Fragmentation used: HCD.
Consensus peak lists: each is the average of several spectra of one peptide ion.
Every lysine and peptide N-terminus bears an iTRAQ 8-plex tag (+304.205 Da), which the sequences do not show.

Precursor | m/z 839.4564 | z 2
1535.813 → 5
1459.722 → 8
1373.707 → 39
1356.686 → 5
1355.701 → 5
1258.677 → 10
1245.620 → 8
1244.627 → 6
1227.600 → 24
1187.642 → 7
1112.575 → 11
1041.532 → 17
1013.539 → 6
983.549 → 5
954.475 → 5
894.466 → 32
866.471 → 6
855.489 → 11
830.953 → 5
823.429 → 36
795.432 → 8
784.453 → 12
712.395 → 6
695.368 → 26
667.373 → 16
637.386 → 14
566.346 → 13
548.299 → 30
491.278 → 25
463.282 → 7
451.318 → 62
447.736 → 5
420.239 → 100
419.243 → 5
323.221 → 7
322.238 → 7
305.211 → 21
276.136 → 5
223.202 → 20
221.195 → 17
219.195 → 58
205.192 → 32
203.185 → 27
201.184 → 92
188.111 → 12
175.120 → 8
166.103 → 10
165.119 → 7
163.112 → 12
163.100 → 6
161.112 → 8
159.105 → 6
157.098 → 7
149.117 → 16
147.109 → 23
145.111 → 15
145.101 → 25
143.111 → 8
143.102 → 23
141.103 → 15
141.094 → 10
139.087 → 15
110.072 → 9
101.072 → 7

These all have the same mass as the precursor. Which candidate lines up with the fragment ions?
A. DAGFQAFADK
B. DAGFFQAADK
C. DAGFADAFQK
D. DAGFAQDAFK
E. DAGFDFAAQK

A
Matching the b and y ions to the spectrum gives 17 for A, 13 for B, 9 for C, 11 for D and 9 for E.

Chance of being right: 0.99
Peak assignments: [(101.07, "immonium Q"), (276.14, "internal-FQ"), (305.21, "intact tag"), (419.24, "y5-18^2+"), (420.24, "b1"), (451.32, "y1"), (463.28, "a2"), (491.28, "b2"), (548.30, "b3"), (566.35, "y2"), (637.39, "y3"), (667.37, "a4"), (695.37, "b4"), (784.45, "y4"), (795.43, "a5"), (823.43, "b5"), (830.95, "parent-17^2+"), (855.49, "y5"), (866.47, "a6"), (894.47, "b6"), (983.55, "y6"), (1013.54, "a7"), (1041.53, "b7"), (1112.58, "b8"), (1187.64, "y8"), (1227.60, "b9"), (1258.68, "y9")]